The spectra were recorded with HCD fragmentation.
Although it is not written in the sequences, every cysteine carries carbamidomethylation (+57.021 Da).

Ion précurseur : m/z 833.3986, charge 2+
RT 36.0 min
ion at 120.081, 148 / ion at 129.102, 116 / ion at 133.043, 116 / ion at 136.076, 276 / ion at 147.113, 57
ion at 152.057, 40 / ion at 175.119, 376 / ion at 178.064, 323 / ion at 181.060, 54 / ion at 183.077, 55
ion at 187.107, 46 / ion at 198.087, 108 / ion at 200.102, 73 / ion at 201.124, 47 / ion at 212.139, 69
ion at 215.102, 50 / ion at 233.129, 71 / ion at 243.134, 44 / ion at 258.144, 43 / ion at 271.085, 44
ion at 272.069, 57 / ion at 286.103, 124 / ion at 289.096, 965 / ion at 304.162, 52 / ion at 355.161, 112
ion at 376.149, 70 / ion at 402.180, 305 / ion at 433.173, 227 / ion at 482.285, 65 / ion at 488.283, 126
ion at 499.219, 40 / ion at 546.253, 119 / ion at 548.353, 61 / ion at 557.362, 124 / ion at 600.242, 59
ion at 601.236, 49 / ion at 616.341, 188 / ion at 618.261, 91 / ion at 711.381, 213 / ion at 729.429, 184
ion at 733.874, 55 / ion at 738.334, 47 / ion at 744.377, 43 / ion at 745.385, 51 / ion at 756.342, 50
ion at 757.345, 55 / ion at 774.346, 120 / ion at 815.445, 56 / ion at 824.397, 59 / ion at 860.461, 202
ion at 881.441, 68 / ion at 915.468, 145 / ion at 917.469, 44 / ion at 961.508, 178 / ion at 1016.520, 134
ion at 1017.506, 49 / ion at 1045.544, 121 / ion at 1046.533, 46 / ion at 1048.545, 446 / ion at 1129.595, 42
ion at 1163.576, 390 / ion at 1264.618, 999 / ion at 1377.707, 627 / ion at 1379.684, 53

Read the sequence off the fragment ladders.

Since the precursor at m/z 833.3986 has charge 2+, its neutral mass is 1664.783 Da.

The y-ion series, read from the C-terminus, with a start of 19.018 (water plus a proton):
y1 175.119: +156.101 = R
y2 304.162: +129.043 = E
y4 488.283: +184.121 = a gap that could be A + L/I
y5 616.341: +128.058 = Q
y6 729.429: +113.088 = L/I
y7 860.461: +131.032 = M
y8 961.508: +101.047 = T
y9 1048.545: +87.037 = S
y10 1163.576: +115.031 = D
y11 1264.618: +101.042 = T
y12 1377.707: +113.089 = L/I
Step from the last y ion to MH+: 288.08 = a gap that could be C(+57.02) + Q

b ladder (N-terminus first), start = proton (1.007):
b2 289.096: +288.089 = a gap that could be C(+57.02) + Q
b3 402.180: +113.084 = L/I
b5 618.261: +216.081 = a gap that could be D + T, or E + S

These singly charged ions give only part of the sequence: (288.089 Da)LTDSTMLQ(184.121 Da)ER. L stands for leucine or isoleucine, which have the same mass.

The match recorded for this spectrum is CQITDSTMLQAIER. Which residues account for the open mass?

C[Carbamidomethyl]Q weighs 288.089, for the gap of 288.089.
AI weighs 184.121, for the gap of 184.121.
Calculated mass 1664.786 Da; observed 1664.783 Da.

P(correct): 0.99
What each peak is: 175.119 (y1) | 304.162 (y2) | 488.283 (y4) | 616.341 (y5) | 729.429 (y6) | 860.461 (y7) | 961.508 (y8) | 1048.545 (y9) | 1163.576 (y10) | 1264.618 (y11) | 1377.707 (y12) | 289.096 (b2) | 402.180 (b3) | 618.261 (b5) | 744.377 (y13-H2O²⁺) | 271.085 (b2-H2O) | 272.069 (b2-NH3) | 600.242 (b5-H2O) | 601.236 (b5-NH3) | 133.043 (a1) | 824.397 (parent-H2O²⁺) | 200.102 (int QA) | 243.134 (int IE)